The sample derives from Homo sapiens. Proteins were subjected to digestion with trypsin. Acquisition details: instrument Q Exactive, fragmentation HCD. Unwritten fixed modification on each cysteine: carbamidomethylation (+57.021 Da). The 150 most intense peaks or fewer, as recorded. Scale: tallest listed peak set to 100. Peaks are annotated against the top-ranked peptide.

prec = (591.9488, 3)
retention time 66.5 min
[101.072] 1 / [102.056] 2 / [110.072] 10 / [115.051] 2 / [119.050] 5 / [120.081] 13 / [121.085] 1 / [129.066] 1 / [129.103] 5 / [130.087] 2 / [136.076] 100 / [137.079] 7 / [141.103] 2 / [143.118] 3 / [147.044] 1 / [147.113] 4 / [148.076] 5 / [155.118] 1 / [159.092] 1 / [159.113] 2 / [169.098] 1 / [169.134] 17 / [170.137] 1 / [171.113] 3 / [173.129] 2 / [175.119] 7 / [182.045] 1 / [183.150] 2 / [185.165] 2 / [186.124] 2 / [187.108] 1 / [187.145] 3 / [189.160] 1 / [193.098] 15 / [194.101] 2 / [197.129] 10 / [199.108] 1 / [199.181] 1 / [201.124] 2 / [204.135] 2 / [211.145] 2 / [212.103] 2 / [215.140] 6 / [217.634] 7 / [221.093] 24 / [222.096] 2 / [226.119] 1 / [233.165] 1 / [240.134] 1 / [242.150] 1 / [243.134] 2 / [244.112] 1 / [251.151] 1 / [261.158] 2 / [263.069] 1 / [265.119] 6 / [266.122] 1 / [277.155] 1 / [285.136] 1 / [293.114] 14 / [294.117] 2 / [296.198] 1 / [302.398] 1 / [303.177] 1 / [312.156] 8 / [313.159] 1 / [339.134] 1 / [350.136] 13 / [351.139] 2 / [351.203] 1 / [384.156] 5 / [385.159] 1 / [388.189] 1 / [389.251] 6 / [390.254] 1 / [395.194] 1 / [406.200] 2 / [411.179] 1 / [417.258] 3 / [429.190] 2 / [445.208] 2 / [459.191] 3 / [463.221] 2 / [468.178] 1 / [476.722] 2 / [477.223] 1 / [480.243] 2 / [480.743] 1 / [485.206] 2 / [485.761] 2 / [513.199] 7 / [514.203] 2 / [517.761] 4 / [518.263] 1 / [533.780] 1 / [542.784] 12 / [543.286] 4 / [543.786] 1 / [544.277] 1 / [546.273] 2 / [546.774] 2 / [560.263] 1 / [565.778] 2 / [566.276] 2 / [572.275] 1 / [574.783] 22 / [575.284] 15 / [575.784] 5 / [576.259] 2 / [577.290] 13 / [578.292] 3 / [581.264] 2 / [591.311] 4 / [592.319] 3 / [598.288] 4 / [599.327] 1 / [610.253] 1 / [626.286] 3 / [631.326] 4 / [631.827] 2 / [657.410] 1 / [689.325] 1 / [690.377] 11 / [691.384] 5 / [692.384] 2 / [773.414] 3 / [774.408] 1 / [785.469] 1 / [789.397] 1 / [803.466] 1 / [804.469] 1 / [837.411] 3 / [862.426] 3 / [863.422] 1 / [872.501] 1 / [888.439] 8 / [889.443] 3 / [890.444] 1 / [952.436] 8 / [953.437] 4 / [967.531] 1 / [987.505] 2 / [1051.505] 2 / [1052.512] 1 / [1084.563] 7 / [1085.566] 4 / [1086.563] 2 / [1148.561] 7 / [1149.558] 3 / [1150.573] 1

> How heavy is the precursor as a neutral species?
Computed: 1772.825 Da. Method: (m/z − 1.00728) × 3.

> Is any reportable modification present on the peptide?
Yes, the peptide carries oxidation on M9 and a diglycine remnant of ubiquitin on K12.

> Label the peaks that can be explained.
175.119: y1 +R, 417.258: y2 +K(+114.04), 577.290: y3 +C, 690.377: y4 +L, 837.411: y5 +M(+15.99), 952.436: y6 +D, 476.722: y6^2, 1051.505: y7 +V, 1148.561: y8 +P, 574.783: y8^2, 631.326: y9^2 +I, 221.093: b2 +YG, 384.156: b3 +Y, 513.199: b4 +E, 626.286: b5 +I, 560.263: y3-NH3, 773.414: y5-CH4SO, 888.439: y6-CH4SO, 987.505: y7-CH4SO, 1084.563: y8-CH4SO, 542.784: y8-CH4SO^2, 565.778: y8-H2O^2, 599.327: y9-CH4SO^2, 193.098: a2, 485.206: a4, 598.288: a5, 169.134: internal PV-CO, 183.150: internal IP-CO, 197.129: internal PV, 211.145: internal IP, 215.140: internal EI-CO, 243.134: internal EI, 263.069: internal DM(+15.99), 265.119: internal YE-CO, 293.114: internal YE, 312.156: internal PVD, 350.136: internal GYE, 388.189: internal YEI-H2O, 406.200: internal YEI, 459.191: internal PVDM(+15.99), 463.221: internal GYEI, 572.275: internal PVDM(+15.99)L, 102.056: Imm-E, 136.076: Imm-Y, 137.079: Imm-Y+i, 170.137: internal PV-CO+i, 194.101: a2+i, 222.096: b2+i, 266.122: internal YE-CO+i, 294.117: internal YE+i, 313.159: internal PVD+i, 351.139: internal GYE+i, 385.159: b3+i, 477.223: y6^2+i, 514.203: b4+i, 543.286: y8-CH4SO^2+i, 543.786: y8-CH4SO^2+2i, 566.276: y8-H2O^2+i, 575.284: y8^2+i, 575.784: y8^2+2i, 578.292: y3+i, 631.827: y9^2+i, 691.384: y4+i, 692.384: y4+2i, 889.443: y6-CH4SO+i, 890.444: y6-CH4SO+2i, 953.437: y6+i, 1052.512: y7+i, 1085.566: y8-CH4SO+i, 1086.563: y8-CH4SO+2i, 1149.558: y8+i

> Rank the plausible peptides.
- YGYEIPVDM(+15.99)LCK(+114.04)R [0.99]

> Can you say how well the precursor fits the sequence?
The error is +1.1 ppm, given a calculated m/z of 591.9481.

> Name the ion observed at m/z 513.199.
The signal at m/z 513.199 is annotated b4: the first 4 residues (YGYE), charge 1+.

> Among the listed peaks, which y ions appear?
y1, y2, y3, y4, y5, y6, y7, y8 and y9.